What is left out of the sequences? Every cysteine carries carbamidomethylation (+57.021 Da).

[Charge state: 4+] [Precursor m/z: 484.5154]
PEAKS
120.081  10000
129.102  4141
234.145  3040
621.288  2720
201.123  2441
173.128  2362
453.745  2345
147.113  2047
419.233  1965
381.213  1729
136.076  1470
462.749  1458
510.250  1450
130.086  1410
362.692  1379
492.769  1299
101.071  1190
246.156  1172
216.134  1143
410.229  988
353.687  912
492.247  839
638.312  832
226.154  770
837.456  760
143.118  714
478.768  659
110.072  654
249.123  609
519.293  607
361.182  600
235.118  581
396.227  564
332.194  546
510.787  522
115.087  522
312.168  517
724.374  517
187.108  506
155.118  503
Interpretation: LSPKPHYTLFLQEFSK, almost certain, 99%
Chemical formula: C93H139N21O24
Matched intensity: 75%
Cleavages seen: 8 of 15
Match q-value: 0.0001
Protein match: Eukaryotic translation initiation factor 3 subunit J (hcr-1, Q7S931)
Organism: Neurospora crassa
Residues the ladder does not order: L1-S2, P3-T8, F10-L11
Peak assignments:
101.071: Imm-Q
110.072: Imm-H
120.081: Imm-F
129.102: y1-H2O
130.086: y1-NH3
136.076: Imm-Y
147.113: y1
173.128: a2
201.123: b2
216.134: y2-H2O
226.154: int PK
234.145: y2
235.118: int PH
381.213: y3
453.745: b8-H2O^2
462.749: b8^2
492.247: y4-H2O
510.250: y4
519.293: b9^2
621.288: y5-NH3
638.312: y5
724.374: int PKPHYT

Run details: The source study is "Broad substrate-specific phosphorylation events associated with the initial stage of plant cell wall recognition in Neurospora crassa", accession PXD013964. The sample originates from Neurospora crassa. Experimental condition: strain: FGSC 2489; genotype: wild type; medium: Vogel's salts, pre-grown on 2% sucrose; treatment: glucomannodextrins; dose: 2 mM; time: 2 minute. Protease used: trypsin. Instrument | Q Exactive.